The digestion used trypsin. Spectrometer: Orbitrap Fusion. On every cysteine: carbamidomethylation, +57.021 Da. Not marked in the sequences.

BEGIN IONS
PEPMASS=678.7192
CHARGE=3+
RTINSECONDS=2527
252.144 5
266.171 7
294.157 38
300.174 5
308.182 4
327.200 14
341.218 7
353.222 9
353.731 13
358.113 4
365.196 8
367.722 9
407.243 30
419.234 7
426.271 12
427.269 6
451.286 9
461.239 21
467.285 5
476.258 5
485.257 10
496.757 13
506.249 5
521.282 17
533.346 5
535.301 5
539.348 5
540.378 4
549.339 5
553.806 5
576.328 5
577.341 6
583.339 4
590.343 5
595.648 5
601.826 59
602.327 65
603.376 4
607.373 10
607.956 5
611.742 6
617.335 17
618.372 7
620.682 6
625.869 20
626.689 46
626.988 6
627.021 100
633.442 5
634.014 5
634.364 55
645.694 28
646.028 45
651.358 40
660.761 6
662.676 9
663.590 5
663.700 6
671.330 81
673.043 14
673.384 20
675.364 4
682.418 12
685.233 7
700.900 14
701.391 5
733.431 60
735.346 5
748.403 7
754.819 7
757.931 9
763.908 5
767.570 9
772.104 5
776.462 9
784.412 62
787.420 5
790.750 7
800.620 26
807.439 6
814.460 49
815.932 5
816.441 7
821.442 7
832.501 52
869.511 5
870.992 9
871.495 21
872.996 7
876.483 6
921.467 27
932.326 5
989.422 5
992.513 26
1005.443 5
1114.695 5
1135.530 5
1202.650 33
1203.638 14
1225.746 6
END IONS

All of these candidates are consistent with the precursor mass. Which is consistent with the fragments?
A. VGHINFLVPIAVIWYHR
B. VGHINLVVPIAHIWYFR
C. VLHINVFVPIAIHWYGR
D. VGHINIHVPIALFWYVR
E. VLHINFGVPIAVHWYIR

The answer is B. b and y ion matches: 5 for A, 21 for B, 1 for C, 8 for D and 1 for E.

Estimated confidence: confident, 99%
Peak annotations: 485.257 y3, 671.330 y4, 784.412 y5, 921.467 y6, 461.239 y6 2+, 992.513 y7, 496.757 y7 2+, 1202.650 y9, 601.826 y9 2+, 651.358 y10 2+, 700.900 y11 2+, 814.460 y13 2+, 870.992 y14 2+, 626.689 y15 3+, 645.694 y16 3+, 294.157 b3, 407.243 b4, 521.282 b5, 634.364 b6, 733.431 b7, 832.501 b8, 625.869 b12 2+, 682.418 b13 2+, 252.144 b5-H2O 2+, 617.335 b6-NH3, 673.043 p-NH3 3+, 327.200 internal NLV, 341.218 internal INL, 426.271 internal NLVV, 602.327 y9 2+ isotope, 627.021 y15 3+ isotope, 646.028 y16 3+ isotope, 673.384 p-NH3 3+ isotope